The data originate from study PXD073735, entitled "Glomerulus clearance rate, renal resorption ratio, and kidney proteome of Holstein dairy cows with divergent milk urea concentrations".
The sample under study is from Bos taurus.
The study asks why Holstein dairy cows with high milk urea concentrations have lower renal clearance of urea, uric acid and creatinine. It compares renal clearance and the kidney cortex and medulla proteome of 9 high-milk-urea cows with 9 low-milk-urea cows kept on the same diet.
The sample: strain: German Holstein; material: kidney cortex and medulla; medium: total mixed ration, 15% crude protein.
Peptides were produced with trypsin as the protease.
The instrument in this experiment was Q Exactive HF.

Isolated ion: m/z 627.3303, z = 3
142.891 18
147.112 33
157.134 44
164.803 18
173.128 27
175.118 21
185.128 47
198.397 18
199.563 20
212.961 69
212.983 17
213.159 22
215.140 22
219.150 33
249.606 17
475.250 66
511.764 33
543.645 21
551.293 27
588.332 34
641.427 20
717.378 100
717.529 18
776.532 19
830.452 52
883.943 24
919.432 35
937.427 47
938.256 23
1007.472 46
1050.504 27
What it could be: {"LAEGDHINSLLEIADAAK": 0.90}
Mods: none; Elemental formula: C81H134N22O29; Theoretical neutral mass: 1878.9687 Da; Share of listed intensity explained: 50%; Cleavages seen: 8 of 17; Source protein: A-kinase anchoring protein 7 (AKAP7, A0ABI0NW99); Residues: 258-275; Protein's organism: Bos taurus; Measured neutral mass: 1878.969 Da; Order not fixed by the main ion series: E3-S9, A14-A17
Annotated peaks:
142.891 18 unassigned
147.112 33 y1
157.134 44 a2
164.803 18 unassigned
173.128 27 unassigned
175.118 21 unassigned
185.128 47 b2
198.397 18 unassigned
199.563 20 unassigned
212.961 69 unassigned
212.983 17 unassigned
213.159 22 unassigned
215.140 22 unassigned
219.150 33 unassigned
249.606 17 unassigned
475.250 66 y5
511.764 33 unassigned
543.645 21 unassigned
551.293 27 unassigned
588.332 34 y6
641.427 20 unassigned
717.378 100 y7
717.529 18 unassigned
776.532 19 unassigned
830.452 52 y8
883.943 24 y17++
919.432 35 b9-H2O
937.427 47 b9
938.256 23 unassigned
1007.472 46 unassigned
1050.504 27 b10